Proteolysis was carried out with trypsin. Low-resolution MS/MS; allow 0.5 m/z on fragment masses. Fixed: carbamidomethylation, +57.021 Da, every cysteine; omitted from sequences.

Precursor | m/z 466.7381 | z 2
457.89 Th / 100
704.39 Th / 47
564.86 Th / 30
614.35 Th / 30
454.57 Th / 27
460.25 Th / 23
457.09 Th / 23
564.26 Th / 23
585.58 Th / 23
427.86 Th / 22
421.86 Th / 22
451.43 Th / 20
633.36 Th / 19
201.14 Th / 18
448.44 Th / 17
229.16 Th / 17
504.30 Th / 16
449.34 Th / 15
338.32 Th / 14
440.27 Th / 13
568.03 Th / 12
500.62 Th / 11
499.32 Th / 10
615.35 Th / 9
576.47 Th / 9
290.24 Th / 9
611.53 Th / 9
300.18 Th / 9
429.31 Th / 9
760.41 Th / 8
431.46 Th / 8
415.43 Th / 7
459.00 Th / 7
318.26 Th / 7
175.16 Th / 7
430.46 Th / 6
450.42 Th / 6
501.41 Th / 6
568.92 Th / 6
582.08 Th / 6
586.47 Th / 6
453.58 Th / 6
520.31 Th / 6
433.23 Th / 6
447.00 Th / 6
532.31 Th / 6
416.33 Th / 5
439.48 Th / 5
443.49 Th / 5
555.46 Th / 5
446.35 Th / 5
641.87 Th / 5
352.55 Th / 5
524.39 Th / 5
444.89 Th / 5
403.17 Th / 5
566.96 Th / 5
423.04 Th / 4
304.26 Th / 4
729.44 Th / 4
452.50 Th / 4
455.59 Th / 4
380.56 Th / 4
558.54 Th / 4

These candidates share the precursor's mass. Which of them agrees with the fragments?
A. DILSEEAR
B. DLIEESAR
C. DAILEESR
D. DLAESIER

It is D, DLAESIER. Matching b and y ions: 7 for A, 4 for B, 4 for C and 9 for D.

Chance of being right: 95%
Interpreted peaks: y1+ (175.16), y2+ (304.26), y4+ (504.30), y5+ (633.36), y6+ (704.39), b2+ (229.16), b3+ (300.18), b4+ (429.31), a2+ (201.14), p-H2O++ (457.89)